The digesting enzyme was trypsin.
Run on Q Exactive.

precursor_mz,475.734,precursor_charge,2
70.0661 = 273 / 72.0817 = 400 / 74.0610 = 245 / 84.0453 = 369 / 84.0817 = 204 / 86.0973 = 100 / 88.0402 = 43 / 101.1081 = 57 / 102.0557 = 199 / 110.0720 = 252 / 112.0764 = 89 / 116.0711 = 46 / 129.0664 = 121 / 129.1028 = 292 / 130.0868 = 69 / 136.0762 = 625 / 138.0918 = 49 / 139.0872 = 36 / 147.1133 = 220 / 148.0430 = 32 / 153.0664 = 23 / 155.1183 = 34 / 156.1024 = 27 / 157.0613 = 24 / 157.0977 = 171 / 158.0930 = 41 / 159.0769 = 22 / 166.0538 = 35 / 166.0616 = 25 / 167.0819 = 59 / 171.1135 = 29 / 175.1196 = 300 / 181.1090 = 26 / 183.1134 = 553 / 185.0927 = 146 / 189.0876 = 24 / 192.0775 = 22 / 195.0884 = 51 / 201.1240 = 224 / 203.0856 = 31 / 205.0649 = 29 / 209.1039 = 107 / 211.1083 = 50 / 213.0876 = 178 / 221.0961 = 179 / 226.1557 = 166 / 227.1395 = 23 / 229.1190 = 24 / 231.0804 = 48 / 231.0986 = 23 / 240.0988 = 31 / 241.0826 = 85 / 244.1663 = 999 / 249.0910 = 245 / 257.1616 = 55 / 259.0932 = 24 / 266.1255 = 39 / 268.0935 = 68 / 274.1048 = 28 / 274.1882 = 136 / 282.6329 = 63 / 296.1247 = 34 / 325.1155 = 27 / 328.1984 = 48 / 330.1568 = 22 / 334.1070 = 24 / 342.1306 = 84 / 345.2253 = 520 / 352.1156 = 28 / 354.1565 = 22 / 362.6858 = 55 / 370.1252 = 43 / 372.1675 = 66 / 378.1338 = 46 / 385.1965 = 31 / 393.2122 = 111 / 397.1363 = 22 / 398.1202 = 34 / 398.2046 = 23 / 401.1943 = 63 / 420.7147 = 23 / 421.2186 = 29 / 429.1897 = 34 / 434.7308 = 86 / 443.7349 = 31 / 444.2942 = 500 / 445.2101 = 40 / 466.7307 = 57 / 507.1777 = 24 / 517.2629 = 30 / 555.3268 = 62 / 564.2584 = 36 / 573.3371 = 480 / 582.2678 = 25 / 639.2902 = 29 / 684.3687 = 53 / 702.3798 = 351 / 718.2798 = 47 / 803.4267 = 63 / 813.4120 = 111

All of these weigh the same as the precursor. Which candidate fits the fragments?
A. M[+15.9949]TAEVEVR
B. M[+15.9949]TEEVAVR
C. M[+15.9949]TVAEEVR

Answer: B
How many b and y ions match? 5 for A, 10 for B and 5 for C.

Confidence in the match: 0.99
Labelled peaks: 345.2253 = y3+, 444.2942 = y4+, 573.3371 = y5+, 72.0817 = V immonium, 84.0453 = E-H2O immonium, 702.3798 = y6+, 175.1196 = y1+, 249.0910 = b2+, 74.0610 = T immonium, 102.0557 = E immonium, 221.0961 = a2+, 185.0927 = b2-CH4SO+, 274.1882 = y2+, 393.2122 = y7-H2O++, 803.4267 = y7+, 555.3268 = y5-H2O+, 466.7307 = precursor-H2O++, 257.1616 = y2-NH3+, 684.3687 = y6-H2O+, 328.1984 = y3-NH3+, 231.0804 = b2-H2O+, 378.1338 = b3+, 158.0930 = y1-NH3+, 443.7349 = precursor-CH4SO++, 507.1777 = b4+